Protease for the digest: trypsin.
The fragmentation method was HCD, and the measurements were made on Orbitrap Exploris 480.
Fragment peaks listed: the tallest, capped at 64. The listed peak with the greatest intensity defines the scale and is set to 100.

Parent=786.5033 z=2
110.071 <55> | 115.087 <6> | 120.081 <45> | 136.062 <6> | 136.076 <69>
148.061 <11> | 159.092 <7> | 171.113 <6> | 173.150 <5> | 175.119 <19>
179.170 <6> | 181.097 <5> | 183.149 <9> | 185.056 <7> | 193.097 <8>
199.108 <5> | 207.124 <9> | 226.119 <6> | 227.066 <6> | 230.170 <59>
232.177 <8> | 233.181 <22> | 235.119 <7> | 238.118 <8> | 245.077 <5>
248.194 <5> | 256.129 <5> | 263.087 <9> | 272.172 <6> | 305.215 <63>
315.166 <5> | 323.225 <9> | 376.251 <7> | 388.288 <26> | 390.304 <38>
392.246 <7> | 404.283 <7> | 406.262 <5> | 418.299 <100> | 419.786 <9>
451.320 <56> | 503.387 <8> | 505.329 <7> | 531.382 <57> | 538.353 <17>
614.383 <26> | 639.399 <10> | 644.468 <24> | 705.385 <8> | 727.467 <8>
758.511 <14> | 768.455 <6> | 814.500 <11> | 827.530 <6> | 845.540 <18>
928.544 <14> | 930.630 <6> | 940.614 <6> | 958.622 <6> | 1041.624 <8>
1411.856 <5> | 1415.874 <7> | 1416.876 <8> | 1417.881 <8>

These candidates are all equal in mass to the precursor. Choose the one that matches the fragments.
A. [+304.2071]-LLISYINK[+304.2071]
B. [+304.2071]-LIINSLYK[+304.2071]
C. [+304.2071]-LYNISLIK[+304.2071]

B. Ion types: b and y; matched: 6 for A, 12 for B and 2 for C.

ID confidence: 0.99
Labelled peaks: {"imm Y": 136.076, "whole tag": 305.215, "int(INS)": 315.166, "a1": 390.304, "b1": 418.299, "y1": 451.320, "a2": 503.387, "b2": 531.382, "y2": 614.383, "b3": 644.468, "y3": 727.467, "b4": 758.511, "y4": 814.500, "b5-18": 827.530, "b5": 845.540, "y5": 928.544, "a6": 930.630, "b6-18": 940.614, "b6": 958.622, "y6": 1041.624}